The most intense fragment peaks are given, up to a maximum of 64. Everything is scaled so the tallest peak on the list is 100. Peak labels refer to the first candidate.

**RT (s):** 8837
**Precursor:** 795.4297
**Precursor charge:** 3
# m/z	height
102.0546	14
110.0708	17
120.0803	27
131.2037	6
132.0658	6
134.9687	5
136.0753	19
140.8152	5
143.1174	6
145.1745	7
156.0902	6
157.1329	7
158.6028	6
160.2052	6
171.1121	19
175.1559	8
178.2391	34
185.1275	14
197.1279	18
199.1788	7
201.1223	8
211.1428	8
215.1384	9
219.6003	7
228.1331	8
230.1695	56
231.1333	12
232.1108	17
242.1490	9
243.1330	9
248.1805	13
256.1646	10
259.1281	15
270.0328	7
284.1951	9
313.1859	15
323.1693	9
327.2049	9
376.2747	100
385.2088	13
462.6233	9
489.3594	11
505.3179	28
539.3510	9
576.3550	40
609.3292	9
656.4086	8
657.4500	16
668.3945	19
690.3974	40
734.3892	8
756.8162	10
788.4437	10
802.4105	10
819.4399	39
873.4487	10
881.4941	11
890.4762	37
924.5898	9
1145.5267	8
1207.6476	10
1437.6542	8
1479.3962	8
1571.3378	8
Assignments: 376.2747 is y1+; 230.1695 is whole tag; 576.3550 is y3+; 690.3974 is y4+; 819.4399 is y5+; 890.4762 is y6+; 505.3179 is y2+; 668.3945 is b7+; 171.1121 is b2+; 102.0546 is E immonium; 385.2088 is int(AALE); 873.4487 is y6-NH3+; 256.1646 is int(AIA); 802.4105 is y5-NH3+; 284.1951 is b3+; 539.3510 is b6+; 143.1174 is a2+
Top hit: VAIAALEVLEEENLAENAEK[TMT6plex], 99%
Modified residues: a TMT 6/10/11-plex tag on K20
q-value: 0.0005
Protein's organism: Felis catus
Neutral mass: 2383.267 Da
Order taken from the database: V1-A2, A4-L6, V8-L14

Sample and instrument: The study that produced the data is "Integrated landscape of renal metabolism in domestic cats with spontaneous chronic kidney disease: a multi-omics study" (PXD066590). The sample derives from Felis catus. Sample conditions: material: kidney cortex. Proteins were proteolysed with trypsin. What were the spectra measured on? Orbitrap Fusion Lumos.